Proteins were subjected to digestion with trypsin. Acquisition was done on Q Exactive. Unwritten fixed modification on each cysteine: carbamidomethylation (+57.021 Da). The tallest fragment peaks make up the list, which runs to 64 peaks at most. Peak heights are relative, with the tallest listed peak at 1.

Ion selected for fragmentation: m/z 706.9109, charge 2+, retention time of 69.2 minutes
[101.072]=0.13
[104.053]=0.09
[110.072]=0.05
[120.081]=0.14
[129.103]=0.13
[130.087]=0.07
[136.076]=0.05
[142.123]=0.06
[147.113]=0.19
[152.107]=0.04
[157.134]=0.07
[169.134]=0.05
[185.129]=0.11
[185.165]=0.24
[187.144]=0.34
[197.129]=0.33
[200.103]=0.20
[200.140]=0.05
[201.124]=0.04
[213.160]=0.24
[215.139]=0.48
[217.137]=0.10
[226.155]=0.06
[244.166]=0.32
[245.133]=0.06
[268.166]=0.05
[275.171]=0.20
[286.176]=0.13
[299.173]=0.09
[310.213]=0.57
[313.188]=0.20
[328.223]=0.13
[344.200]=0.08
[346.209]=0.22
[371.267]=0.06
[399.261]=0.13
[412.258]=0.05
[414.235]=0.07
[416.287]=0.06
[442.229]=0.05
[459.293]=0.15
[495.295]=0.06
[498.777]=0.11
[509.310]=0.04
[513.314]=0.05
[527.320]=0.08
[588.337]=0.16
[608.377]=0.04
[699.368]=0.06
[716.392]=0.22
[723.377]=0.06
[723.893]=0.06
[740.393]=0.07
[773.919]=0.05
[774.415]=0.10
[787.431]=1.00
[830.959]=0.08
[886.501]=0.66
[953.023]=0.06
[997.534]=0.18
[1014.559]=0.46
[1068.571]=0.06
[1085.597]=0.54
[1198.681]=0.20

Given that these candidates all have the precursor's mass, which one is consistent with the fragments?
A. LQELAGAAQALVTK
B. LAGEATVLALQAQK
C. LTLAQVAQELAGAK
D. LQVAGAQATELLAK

Best fit: C
Match counts for b and y ions: 1 for A, 5 for B, 15 for C and 2 for D.

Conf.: high
Fragment assignments:
787.431: y8
886.501: y9
310.213: b3-18
1085.597: y11
215.139: b2
1014.559: y10
187.144: a2
197.129: b2-18
716.392: y7
346.209: y4
200.103: int AQ
313.188: int LAQ
275.171: y3
1198.681: y12
147.113: y1
997.534: y10-17
588.337: y6
459.293: y5
129.103: y1-18
101.072: imm Q
328.223: b3
399.261: b4
286.176: int TLA
185.129: int LA
498.777: y10-18^2
299.173: int AQV
527.320: b5
157.134: int LA-28
414.235: int TLAQ
130.087: y1-17
699.368: y7-17
371.267: a4
1068.571: y11-17
412.258: int LAQV
442.229: int AQEL
268.166: int TLA-18
200.140: y2-18
201.124: y2-17
509.310: b5-18
608.377: b6-18